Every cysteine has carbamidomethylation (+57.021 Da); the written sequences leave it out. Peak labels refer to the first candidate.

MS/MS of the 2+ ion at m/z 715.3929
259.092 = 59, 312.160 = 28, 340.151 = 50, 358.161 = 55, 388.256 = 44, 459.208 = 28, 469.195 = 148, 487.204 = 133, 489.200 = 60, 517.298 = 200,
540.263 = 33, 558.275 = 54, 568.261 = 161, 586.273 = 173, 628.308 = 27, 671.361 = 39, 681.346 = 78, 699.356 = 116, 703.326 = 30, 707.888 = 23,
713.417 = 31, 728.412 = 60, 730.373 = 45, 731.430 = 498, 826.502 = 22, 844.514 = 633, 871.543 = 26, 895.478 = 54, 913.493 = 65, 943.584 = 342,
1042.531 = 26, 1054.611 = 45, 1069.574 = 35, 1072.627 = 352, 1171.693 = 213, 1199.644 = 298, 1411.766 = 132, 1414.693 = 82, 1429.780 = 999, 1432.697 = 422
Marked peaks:
  388.256 y3 +QIK
  517.298 y4 +E
  731.430 y5 +K(hib)
  844.514 y6 +L
  943.584 y7 +V
  1072.627 y8 +E
  1171.693 y9 +V
  259.092 b2 +EE
  358.161 b3 +V
  487.204 b4 +E
  586.273 b5 +V
  699.356 b6 +L
  913.493 b7 +K(hib)
  1042.531 b8 +E
  713.417 y5-H2O
  826.502 y6-H2O
  1054.611 y8-H2O
  340.151 b3-H2O
  469.195 b4-H2O
  568.261 b5-H2O
  681.346 b6-H2O
  895.478 b7-H2O
  459.208 a4
  558.275 a5
  671.361 a6
  1429.780 precursor
Plausible peptides:
#1 EEVEVLK(hib)EQIK - 0.90
Modified residues: hydroxyisobutyrylation on K7 | Monoisotopic mass: 1428.7712 Da | Matched intensity: 78% | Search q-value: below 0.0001

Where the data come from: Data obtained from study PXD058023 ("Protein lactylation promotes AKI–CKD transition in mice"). The sample analysed here came from Mus musculus. Recorded for this sample: material: kidney. Enzyme used for proteolysis: trypsin. The instrument in this experiment was timsTOF Pro. Processing: isotope clusters collapsed and converted to charge 1; other peaks left as measured.